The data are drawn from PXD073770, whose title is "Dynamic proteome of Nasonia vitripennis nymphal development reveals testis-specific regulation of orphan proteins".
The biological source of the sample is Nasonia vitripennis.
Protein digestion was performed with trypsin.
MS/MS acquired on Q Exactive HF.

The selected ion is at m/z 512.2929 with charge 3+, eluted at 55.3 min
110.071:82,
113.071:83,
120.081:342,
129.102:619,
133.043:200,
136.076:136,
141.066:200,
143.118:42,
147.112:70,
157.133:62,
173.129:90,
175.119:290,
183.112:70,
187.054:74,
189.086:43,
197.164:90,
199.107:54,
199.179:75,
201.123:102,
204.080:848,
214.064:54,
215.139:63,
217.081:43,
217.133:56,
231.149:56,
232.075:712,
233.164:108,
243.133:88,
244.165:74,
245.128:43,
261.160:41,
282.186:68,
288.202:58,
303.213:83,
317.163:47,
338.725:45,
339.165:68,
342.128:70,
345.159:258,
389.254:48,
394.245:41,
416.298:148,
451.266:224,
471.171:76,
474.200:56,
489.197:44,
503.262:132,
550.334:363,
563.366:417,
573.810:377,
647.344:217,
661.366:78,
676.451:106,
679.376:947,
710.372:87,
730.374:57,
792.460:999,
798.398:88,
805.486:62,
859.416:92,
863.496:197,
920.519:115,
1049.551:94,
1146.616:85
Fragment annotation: y1 at 175.119, y2 at 303.213, y3 at 416.298, y4 at 563.366, y4(2+) at 282.186, y5 at 676.451, y5(2+) at 338.725, y6 at 805.486, y7 at 920.519, y8 at 1049.551, y9 at 1146.616, y9(2+) at 573.810, y10(2+) at 647.344, b3 at 389.254, b6 at 730.374, b7 at 859.416, y6-H2O(2+) at 394.245, internal-PED at 342.128, internal-PEDE at 471.171, internal-FPED at 489.197, immonium F at 120.081
Peptide call: KIFPEDEIFLKR [very high, 99%]
Mods: none; Elemental formula: C73H115N17O19; Calculated monoisotopic mass: 1533.8555 Da; Bonds covered: 10 of 11; Taxon: Nasonia vitripennis
Further peaks fit a co-eluting peptide: C[Carbamidomethyl]AIEVYLR (2+), giving b2 at 232.075, y2 at 288.202, b3 at 345.159, y3 at 451.266, b4 at 474.200, y4 at 550.334, y5 at 679.376, y6 at 792.460, y7 at 863.496